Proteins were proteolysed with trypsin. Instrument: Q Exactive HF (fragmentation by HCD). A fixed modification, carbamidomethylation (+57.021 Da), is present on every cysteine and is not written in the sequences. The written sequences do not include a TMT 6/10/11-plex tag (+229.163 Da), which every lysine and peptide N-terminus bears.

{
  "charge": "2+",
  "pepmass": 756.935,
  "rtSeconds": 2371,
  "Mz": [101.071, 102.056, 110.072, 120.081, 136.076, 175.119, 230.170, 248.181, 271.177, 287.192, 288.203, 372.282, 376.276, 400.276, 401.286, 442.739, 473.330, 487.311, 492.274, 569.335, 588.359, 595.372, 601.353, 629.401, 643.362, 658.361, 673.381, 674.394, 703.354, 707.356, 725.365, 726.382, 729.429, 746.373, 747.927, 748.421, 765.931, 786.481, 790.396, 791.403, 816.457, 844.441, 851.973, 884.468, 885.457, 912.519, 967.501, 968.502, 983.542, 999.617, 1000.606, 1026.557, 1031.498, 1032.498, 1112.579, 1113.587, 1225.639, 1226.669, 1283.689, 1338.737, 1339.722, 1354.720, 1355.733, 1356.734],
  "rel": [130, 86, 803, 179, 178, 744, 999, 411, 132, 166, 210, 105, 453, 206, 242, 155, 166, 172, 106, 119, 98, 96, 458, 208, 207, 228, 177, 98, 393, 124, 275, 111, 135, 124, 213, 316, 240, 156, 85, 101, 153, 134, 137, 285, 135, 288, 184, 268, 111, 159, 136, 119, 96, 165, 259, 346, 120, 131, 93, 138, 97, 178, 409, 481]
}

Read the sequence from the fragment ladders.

A neutral mass of 1511.855 Da follows from the precursor at m/z 756.935 with charge 2+.

With water plus a proton (19.018) as the starting point, the y ladder from the C-terminus reads:
y1 175.119: +156.101 = R
y2 288.203: +113.084 = L/I
y3 401.286: +113.083 = L/I
y5 629.401: +228.115 = a gap that could be D + L/I, or E + V
y? 912.519: +283.118 = a gap that could be P + W
y? 1026.557: +114.038 = N
y? 1113.587: +87.030 = S
y? 1226.669: +113.082 = L/I
Final y -> MH+: 286.19 = G with the terminal +229.16

b-ion ladder, read starting at the N-terminus, from a single proton (1.007):
b1 287.192: +286.185 = G with the terminal +229.16
b2 400.276: +113.084 = L/I
b3 487.311: +87.035 = S
b4 601.353: +114.042 = N
b? 884.468: +283.115 = a gap that could be P + W
b? 983.542: +99.074 = V
b? 1112.579: +129.037 = E
b? 1338.737: +226.158 = tentatively L/I + L/I
The last b ion falls 156.12 short of MH+ minus water, which corresponds to R

What the steps support is GLSN[gap 283.115]VELLR; they leave the rest open. Mass does not tell L from I, so L stands for either.

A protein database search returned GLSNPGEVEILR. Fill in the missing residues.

283.115 Da is PGE, whose residues add up to 283.117.
Its calculated mass is 1511.851 Da, and the precursor gives 1511.855.

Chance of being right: 99%
Assignments: 175.12 [y1] | 288.20 [y2] | 401.29 [y3] | 629.40 [y5] | 912.52 [y8] | 1026.56 [y9] | 1113.59 [y10] | 1226.67 [y11] | 287.19 [b1] | 400.28 [b2] | 487.31 [b3] | 601.35 [b4] | 884.47 [b7] | 983.54 [b8] | 1112.58 [b9] | 1338.74 [b11] | 271.18 [y2-NH3] | 372.28 [a2] | 747.93 [prec-H2O++] | 748.42 [prec-NH3++] | 102.06 [E immonium] | 230.17 [tag ion]